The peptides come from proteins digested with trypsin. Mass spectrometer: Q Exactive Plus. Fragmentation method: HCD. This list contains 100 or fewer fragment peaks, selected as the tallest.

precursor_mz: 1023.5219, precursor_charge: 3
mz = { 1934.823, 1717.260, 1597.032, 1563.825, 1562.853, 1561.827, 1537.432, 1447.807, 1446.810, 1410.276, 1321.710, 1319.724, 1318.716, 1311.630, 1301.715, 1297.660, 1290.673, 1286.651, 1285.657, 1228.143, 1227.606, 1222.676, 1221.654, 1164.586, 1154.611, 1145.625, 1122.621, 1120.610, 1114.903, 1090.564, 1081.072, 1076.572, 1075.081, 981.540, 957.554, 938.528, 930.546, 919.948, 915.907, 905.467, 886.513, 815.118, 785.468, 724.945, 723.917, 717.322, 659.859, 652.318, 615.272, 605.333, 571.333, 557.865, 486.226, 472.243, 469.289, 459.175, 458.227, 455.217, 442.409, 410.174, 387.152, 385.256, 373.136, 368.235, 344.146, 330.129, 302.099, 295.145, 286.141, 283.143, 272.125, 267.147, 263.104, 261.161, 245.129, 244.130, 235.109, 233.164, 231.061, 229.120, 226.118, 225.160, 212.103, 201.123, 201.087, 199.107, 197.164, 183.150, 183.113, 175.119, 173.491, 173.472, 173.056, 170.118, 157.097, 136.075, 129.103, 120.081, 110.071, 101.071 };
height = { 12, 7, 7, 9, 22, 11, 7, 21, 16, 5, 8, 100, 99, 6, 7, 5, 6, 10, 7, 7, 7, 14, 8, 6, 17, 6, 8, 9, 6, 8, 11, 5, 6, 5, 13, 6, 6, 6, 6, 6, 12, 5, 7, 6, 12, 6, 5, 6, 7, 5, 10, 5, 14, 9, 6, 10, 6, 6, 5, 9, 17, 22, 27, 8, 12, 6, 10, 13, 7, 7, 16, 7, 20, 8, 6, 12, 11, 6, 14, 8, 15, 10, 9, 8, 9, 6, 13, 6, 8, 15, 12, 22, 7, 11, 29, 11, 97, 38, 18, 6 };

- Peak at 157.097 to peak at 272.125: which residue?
  The two peaks differ by 115.028; this matches aspartate (D), residue mass 115.027.

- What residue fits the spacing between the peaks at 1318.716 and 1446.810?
  Spacing 128.094 -> lysine (K), residue mass 128.095.

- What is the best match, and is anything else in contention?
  {"GVDDLDFFIGDEAIDKPTYATK(hib)WPIR": "90%"}

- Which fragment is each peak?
  imm F: 120.081
a2: 129.103
imm Y: 136.075
b2: 157.097
y1: 175.119
a3: 244.130
b3: 272.125
internal-IGD: 286.141
internal-GDE: 302.099
internal-VDD: 330.129
internal-DDL: 344.146
y3-NH3: 368.235
internal-GDEA: 373.136
y3: 385.256
b4: 387.152
internal-DFF: 410.174
internal-DDLD: 459.175
y4: 571.333
b6: 615.272
y10^2: 659.859
y11^2: 723.917
y5: 785.468
y6: 886.513
y7: 957.554
y8: 1120.610
y9: 1221.654
y10: 1318.716
y10 isotope: 1319.724
y11: 1446.810
y11 isotope: 1447.807
y12: 1561.827